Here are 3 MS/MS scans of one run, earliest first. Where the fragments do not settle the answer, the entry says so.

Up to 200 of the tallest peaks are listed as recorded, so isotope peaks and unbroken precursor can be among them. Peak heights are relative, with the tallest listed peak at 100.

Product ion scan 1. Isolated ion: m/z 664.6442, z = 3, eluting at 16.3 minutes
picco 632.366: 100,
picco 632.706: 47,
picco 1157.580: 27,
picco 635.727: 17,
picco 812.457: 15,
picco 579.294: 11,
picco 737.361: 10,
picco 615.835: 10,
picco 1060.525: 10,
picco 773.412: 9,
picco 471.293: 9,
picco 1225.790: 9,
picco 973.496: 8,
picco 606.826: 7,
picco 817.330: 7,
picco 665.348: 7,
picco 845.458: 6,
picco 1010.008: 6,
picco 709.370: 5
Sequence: S(+79.97)RSSHSLPSEASSQPQVK
ID confidence: 0.30
Alternatives: SRSS(+79.97)HSLPSEASSQPQVK (0.25); SRS(+79.97)SHSLPSEASSQPQVK (0.25); SRSSHS(+79.97)LPSEASSQPQVK (0.10)
Species: Homo sapiens
Annotated peaks (top candidate): 471.293 [y4] | 579.294 [y11++] | 773.412 [y7] | 817.330 [b7-H2O] | 973.496 [y9] | 1060.525 [y10] | 1157.580 [y11]

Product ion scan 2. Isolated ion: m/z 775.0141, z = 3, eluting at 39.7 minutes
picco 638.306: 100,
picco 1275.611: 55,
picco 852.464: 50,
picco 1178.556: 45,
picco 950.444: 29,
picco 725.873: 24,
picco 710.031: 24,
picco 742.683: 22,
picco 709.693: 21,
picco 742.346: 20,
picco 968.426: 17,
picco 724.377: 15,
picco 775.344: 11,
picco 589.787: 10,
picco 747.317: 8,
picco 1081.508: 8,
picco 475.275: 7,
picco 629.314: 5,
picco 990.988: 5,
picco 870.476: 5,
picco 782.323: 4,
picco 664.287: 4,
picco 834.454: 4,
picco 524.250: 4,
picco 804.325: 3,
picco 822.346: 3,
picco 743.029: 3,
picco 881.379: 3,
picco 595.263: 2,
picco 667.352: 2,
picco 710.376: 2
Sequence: RLS(+79.97)SAS(+79.97)TGKPPLSVEDDFEK
ID confidence: 0.40
Alternatives: RLSS(+79.97)AS(+79.97)TGKPPLSVEDDFEK (0.30); RLS(+79.97)SAST(+79.97)GKPPLSVEDDFEK (0.10); RLSS(+79.97)AST(+79.97)GKPPLSVEDDFEK (0.05); other (0.15)
Annotated peaks (top candidate): 524.250 [b10-H3PO4++] | 589.787 [y10++] | 595.263 [b5] | 629.314 [b12-H3PO4++] | 638.306 [y11++] | 664.287 [b6-H3PO4] | 742.346 [prec-H3PO4+++] | 742.683 [prec-H3PO4+++ 13C] | 782.323 [y6] | 822.346 [b8-H3PO4] | 881.379 [y7] | 950.444 [b9-H3PO4] | 968.426 [y8] | 1081.508 [y9] | 1178.556 [y10] | 1275.611 [y11]

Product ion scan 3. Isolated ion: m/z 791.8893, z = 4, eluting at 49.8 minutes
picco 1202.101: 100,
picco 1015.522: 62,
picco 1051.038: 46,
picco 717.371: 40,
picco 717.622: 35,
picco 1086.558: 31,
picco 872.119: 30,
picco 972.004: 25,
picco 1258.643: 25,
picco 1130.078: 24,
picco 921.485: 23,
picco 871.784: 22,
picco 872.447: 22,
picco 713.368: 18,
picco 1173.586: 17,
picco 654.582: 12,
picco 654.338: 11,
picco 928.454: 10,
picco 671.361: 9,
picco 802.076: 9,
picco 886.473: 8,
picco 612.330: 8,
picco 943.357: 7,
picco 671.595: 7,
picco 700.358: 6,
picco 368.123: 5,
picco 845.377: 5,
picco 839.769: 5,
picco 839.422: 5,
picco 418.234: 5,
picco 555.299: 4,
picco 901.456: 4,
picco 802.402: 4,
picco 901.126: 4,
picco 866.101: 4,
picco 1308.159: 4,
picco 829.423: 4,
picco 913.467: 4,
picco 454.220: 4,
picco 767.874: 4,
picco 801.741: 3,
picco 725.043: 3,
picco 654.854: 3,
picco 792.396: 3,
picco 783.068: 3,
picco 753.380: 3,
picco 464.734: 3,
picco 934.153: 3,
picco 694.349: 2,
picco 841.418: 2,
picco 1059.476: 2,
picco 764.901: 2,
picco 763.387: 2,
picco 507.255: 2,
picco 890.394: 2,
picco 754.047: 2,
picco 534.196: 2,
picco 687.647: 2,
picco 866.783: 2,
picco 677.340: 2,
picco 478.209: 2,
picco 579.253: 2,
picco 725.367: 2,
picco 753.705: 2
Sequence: SLS(+79.97)PSPLGSSAASTALERPSFLSQTGHGVSR
ID confidence: 0.80
Alternatives: S(+79.97)LSPSPLGSSAASTALERPSFLSQTGHGVSR (0.10); SLSPS(+79.97)PLGSSAASTALERPSFLSQTGHGVSR (0.05)
Species: Homo sapiens
Annotated peaks (top candidate): 368.123 [b3] | 418.234 [y4] | 464.734 [y9++] | 534.196 [b5-H2O] | 555.299 [y5] | 677.340 [y19+++] | 713.368 [y7] | 764.901 [y14++] | 801.741 [y24+++] | 802.076 [y24+++ 13C] | 829.423 [y15++] | 839.422 [y25+++] | 841.418 [y8] | 871.784 [y26+++] | 872.119 [y26+++ 13C] | 872.447 [y26+++ 13C2] | 921.485 [y17++] | 928.454 [y9] | 972.004 [y18++] | 1015.522 [y19++] | 1051.038 [y20++] | 1086.558 [y21++] | 1130.078 [y22++] | 1173.586 [y23++] | 1202.101 [y24++] | 1258.643 [y25++]

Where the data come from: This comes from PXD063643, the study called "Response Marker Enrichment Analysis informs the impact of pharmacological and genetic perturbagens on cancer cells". organism=Homo sapiens. Recorded for this sample: strain: MV4-11; material: acute myeloid leukaemia cell line cells; health: acute myeloid leukaemia; extract: phosphopeptide enrichment (TiO2). Enzymatic digestion was performed using trypsin. Acquisition was done on Q Exactive.